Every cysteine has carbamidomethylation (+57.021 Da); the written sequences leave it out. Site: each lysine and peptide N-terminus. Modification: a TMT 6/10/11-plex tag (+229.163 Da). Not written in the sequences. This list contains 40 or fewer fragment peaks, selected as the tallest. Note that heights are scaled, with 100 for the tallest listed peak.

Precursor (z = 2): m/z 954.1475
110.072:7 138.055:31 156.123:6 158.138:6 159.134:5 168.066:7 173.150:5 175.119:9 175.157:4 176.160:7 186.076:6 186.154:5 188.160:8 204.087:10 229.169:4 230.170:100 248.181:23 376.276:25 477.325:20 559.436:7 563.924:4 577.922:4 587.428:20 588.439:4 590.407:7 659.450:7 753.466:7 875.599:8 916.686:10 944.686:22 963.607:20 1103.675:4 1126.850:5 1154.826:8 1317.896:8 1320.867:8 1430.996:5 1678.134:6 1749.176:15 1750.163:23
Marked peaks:
ion	m/z
y1	376.276
y2	477.325
y3	590.407
y4	753.466
y6	963.607
y7	1320.867
b1	587.428
b2	944.686
b4	1154.826
b4^2	577.922
b5	1317.896
b5^2	659.450
a1	559.436
a2	916.686
whole tag	230.170
Peptide candidates: {"KKPIYITK": 0.99}
Modifications: only the fixed ones | Calculated monoisotopic mass: 1906.2791 Da | Precursor error: +0.7 ppm | Bonds covered: 6 of 7 | Protein: Pregnancy zone protein (LOC506828, F1MJK3) | Location: 112-119 | Measured neutral mass: 1906.280 Da

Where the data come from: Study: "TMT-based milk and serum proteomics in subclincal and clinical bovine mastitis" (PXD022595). The sample is from Bos taurus. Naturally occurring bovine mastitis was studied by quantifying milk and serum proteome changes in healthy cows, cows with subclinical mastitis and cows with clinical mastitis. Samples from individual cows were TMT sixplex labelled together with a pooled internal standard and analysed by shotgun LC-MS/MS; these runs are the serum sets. Digestion: trypsin. Note that the instrument was Q Exactive.